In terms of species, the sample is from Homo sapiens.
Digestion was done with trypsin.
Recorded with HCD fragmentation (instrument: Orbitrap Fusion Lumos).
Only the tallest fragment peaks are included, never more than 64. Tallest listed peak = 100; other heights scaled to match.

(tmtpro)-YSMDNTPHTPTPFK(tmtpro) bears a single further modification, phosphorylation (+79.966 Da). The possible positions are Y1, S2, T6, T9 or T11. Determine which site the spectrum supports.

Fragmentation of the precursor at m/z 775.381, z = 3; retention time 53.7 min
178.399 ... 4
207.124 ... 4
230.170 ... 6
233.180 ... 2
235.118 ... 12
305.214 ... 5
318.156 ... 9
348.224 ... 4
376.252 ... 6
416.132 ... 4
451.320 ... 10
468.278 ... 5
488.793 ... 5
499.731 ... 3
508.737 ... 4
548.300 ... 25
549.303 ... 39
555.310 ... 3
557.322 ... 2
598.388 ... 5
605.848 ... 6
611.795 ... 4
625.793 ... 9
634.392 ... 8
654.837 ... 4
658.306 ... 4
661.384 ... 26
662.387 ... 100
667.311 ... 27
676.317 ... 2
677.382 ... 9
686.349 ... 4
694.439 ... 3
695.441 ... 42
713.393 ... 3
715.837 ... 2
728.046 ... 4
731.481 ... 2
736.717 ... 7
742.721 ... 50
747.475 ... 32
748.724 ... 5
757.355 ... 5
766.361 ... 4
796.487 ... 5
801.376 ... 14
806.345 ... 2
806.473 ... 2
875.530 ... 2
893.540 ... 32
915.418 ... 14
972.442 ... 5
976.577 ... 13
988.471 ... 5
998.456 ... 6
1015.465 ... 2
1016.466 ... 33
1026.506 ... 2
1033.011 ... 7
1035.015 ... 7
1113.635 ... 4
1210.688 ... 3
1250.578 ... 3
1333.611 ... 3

A fit to y4 at 796.487 and y5 at 893.540 is obtained with T9 and not with T11. The ion evidence from b8^2 at 625.793, y8^2 at 654.837 and b6 at 1016.466 matches a modified T9 and not a modification on T6. b4 at 801.376, b5 at 915.418 and b6 at 1016.466: consistent with T9, not with S2. So it is T9: (tmtpro)-YSMDNTPHT(ph)PTPFK(tmtpro).

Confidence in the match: 99%
Ion assignments: y1 (451.32), y2 (598.39), y3 (695.44), y3^2 (348.22), y4 (796.49), y5 (893.54), y8^2 (654.84), b1 (468.28), b2 (555.31), b3 (686.35), b4 (801.38), b5 (915.42), b6 (1016.47), b8 (1250.58), b8^2 (625.79), y5-H2O (875.53), y6-H3PO4 (976.58), y6-H3PO4^2 (488.79), y7-H3PO4 (1113.64), y7-H3PO4^2 (557.32), y8-H3PO4 (1210.69), y8-H3PO4^2 (605.85), y10-H3PO4^2 (713.39), b6-H2O (998.46), b9-H3PO4 (1333.61), b9-H3PO4^2 (667.31), b10-H3PO4^2 (715.84), b11-H3PO4^2 (766.36), b11-H2O^2 (806.35), a6 (988.47), p-H3PO4^3 (742.72), internal-PH-CO (207.12), internal-PH (235.12), internal-PHT(ph) (416.13), intact tag (305.21)